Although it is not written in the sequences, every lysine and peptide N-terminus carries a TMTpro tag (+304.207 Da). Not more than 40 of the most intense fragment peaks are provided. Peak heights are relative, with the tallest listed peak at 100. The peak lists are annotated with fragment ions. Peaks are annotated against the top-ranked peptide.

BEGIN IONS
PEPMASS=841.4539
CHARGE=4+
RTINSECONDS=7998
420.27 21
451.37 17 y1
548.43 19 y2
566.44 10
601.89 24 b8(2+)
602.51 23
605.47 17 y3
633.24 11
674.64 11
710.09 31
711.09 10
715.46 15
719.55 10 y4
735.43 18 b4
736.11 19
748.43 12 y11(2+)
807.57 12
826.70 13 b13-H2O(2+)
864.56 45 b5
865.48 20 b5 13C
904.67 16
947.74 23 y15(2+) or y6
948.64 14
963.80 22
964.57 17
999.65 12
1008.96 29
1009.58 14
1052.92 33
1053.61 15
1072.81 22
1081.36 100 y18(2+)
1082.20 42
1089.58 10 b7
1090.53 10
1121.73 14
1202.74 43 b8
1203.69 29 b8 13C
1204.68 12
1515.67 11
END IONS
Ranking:
1) MSLVEPQIPGISIPTDTSNMDLNGPK [fairly high]
Chemical formula: C134[13C]14H246N32[15N]4O47S2
Theoretical neutral mass: 3361.7759 Da
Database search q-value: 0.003
Protein: Exosome complex exonuclease RRP44 (DIS3, Q9Y2L1)
Position in protein: 925-950

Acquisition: The biological source of the sample is Homo sapiens. Protease for the digest: trypsin. Precursors were fragmented using CID; instrument: Orbitrap Fusion Lumos. Fragment m/z values are accurate only to about 0.5.